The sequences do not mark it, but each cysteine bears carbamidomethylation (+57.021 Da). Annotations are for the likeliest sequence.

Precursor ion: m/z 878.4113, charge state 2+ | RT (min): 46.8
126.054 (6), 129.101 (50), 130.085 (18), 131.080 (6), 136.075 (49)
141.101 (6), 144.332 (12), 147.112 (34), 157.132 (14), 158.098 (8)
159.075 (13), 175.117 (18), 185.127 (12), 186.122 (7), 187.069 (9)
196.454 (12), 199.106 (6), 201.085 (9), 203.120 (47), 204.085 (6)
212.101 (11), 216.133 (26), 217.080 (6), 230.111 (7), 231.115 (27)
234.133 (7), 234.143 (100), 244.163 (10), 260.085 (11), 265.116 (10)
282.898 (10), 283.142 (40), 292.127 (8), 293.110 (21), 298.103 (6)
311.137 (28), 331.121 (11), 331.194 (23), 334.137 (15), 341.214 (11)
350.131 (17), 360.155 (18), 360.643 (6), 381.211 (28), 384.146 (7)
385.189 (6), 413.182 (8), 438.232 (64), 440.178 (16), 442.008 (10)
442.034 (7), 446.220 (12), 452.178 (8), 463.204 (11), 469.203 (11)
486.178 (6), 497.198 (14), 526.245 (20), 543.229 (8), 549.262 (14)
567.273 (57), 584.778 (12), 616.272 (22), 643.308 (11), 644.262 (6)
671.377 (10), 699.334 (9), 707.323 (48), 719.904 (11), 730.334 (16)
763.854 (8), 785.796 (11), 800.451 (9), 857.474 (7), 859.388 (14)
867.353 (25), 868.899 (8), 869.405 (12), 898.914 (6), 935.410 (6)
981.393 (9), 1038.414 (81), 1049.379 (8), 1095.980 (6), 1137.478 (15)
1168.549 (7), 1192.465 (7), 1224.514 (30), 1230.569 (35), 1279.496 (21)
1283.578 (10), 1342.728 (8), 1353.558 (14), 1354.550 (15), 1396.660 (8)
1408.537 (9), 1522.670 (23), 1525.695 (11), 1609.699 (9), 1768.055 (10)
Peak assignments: 147.112 y(1); 234.143 y(2); 526.245 y(4); 1168.549 y(10); 584.778 y(10)^2+; 1283.578 y(11); 1396.660 y(12); 1525.695 y(13); 231.115 b(2); 360.155 b(3); 1230.569 b(11); 1522.670 b(13); 1609.699 b(14); 129.101 y(1)-H2O; 130.085 y(1)-NH3; 216.133 y(2)-H2O; 203.120 a(2); 869.405 prec-H2O^2+; 260.085 int DSG; 136.075 immonium Y
Suggested sequence: MVELDSGRQVDYESK - 99%
Calculated monoisotopic mass: 1754.8145 Da
Mass error: -3.7 ppm
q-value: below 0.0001
Species: Sparus aurata
Probable co-eluting peptide: ASGDAESVGNCPFCQR/2 at m/z 877.87, with 159.075 b(2); 175.117 y(1); 331.121 b(4); 463.204 y(3); 707.323 y(5); 867.353 y(6); 981.393 y(7); 1038.414 y(8); 1137.478 y(9); 1224.514 y(10); 1353.558 y(11)

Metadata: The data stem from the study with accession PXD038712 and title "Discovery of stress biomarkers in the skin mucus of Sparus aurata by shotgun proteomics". The material is from Sparus aurata. Experimental condition: material: skin mucus; treatment: hypoxia. Cleavage enzyme: trypsin. For these measurements the instrument was Q Exactive.